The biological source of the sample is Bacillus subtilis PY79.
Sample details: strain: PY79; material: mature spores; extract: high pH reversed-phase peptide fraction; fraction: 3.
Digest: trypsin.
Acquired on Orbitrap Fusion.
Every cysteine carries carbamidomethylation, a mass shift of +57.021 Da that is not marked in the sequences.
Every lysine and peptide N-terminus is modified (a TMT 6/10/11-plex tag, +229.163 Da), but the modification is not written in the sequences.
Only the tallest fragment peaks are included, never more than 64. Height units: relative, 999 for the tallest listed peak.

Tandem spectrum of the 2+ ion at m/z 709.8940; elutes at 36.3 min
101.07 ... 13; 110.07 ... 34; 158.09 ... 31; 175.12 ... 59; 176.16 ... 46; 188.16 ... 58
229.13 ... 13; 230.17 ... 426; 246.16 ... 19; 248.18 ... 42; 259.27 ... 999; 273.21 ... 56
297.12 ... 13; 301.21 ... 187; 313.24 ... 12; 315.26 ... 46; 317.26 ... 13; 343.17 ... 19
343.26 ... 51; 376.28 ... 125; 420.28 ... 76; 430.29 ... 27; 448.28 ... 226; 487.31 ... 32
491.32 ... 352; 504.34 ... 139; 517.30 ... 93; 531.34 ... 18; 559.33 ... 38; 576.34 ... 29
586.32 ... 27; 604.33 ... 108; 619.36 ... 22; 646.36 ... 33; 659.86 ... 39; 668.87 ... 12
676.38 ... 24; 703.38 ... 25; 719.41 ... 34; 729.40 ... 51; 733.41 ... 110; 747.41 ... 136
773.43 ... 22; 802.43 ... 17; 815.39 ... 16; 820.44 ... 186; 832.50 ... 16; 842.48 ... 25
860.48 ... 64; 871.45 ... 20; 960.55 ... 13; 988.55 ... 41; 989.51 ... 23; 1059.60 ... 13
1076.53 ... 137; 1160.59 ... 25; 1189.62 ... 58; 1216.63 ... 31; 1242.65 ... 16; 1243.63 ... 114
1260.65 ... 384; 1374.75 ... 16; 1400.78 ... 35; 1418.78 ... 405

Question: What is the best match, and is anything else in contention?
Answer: LSESTIQANAR
Assignment confidence: confident

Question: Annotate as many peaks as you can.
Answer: 175.12 y1, 246.16 y2, 773.43 y7, 989.51 y9, 1076.53 y10, 343.26 b1, 430.29 b2, 559.33 b3, 646.36 b4, 747.41 b5, 988.55 b7, 1059.60 b8, 158.09 y1-17, 229.13 y2-17, 343.17 y3-17, 729.40 b5-18, 842.48 b6-18, 315.26 a1, 531.34 a3, 719.41 a5, 960.55 a7, 1418.78 parent, 101.07 imm Q, 230.17 intact tag

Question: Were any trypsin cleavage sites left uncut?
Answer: Missed sites: 0.